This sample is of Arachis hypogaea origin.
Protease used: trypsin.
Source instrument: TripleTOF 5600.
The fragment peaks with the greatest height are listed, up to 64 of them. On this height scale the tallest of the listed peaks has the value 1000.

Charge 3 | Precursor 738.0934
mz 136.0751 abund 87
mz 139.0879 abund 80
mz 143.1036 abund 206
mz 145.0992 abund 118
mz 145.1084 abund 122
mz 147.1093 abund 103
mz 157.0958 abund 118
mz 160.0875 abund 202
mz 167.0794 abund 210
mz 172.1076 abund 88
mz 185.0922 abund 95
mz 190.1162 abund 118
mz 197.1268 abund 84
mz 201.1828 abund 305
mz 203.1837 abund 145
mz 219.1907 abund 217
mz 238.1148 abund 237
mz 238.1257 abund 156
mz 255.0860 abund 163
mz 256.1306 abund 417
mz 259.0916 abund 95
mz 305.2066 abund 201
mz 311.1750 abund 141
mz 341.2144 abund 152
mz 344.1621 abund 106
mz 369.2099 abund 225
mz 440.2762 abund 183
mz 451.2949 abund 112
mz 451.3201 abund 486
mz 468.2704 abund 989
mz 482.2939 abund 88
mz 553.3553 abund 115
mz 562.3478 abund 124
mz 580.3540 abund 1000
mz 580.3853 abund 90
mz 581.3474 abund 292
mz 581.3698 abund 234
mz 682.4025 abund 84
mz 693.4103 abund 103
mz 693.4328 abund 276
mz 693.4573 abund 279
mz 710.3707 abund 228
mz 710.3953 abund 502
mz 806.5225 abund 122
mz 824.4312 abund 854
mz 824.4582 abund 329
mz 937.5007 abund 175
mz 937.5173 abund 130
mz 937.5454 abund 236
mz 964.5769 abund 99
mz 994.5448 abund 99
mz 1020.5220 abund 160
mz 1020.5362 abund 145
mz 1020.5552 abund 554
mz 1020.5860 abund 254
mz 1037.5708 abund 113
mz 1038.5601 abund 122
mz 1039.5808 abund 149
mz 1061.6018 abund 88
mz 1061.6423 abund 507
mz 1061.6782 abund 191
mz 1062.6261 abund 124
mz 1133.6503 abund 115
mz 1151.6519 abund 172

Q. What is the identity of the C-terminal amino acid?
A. Lysine [K].

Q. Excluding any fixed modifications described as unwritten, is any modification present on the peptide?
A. Yes, this peptide has an iTRAQ 8-plex tag on the N-terminus and an iTRAQ 8-plex tag on K14.

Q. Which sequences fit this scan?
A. {"[+304.2054]-YIENITIPSALIEK[+304.2054]": "very strong"}

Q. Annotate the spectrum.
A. 136.08 is imm. Y, 157.10 is internal PS-CO, 167.08 is internal PS-H2O, 185.09 is internal PS, 369.21 is internal IPSA, 440.28 is a1, 451.32 is y1, 468.27 is b1, 482.29 is internal PSALI, 553.36 is a2, 562.35 is y2-H2O, 580.35 is y2, 581.35 is b2, 682.40 is a3, 693.43 is y3, 710.40 is b3, 806.52 is y4, 824.43 is b4, 937.52 is b5, 964.58 is y6, 1020.56 is b6-H2O, 1038.56 is b6, 1061.64 is y7, 1133.65 is b7-H2O, 1151.65 is b7

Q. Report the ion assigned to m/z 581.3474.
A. The peak at m/z 581.3474 is assigned to b2, which represents the first 2 residues (YI), charge 1+.

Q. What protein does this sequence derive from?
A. EGF-like domain-containing protein (Ahy_A09g042227, A0A445BF67), residues 147 to 160 (other genes whose proteins hold it: 2).

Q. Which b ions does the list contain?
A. b1, b2, b3, b4, b5, b6 and b7.